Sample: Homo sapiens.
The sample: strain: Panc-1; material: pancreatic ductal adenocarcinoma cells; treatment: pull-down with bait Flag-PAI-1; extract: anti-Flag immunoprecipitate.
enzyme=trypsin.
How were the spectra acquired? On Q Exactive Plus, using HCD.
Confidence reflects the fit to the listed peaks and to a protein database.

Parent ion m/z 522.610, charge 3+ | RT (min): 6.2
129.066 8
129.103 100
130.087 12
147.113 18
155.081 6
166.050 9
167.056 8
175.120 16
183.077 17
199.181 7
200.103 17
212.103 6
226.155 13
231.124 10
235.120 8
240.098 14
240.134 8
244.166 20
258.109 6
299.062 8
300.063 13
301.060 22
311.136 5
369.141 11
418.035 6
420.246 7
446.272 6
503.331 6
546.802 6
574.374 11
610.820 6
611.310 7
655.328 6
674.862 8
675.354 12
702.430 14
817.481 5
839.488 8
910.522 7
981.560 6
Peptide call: AQQEQAAHQASLRK (prob. 0.99)
Modifications: none
Chemical formula: C64H108N24O22
Monoisotopic mass: 1564.8070 Da
Explained intensity: 53%
Bond coverage: 8 of 13
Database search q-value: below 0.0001
Source protein: Transforming acidic coiled-coil-containing protein 2 (TACC2, O95359)
Taxon: Homo sapiens
Order not shown by the fragments: A1-Q2, Q3-Q5, S11-R13
Labelled peaks: 147.11 y1 | 503.33 y4 | 574.37 y5 | 702.43 y6 | 839.49 y7 | 420.25 y7 2+ | 910.52 y8 | 981.56 y9 | 200.10 b2 | 129.10 y1-H2O | 130.09 y1-NH3 | 546.80 y10-NH3 2+ | 674.86 y12-H2O 2+ | 675.35 y12-NH3 2+ | 183.08 b2-NH3 | 311.14 b3-NH3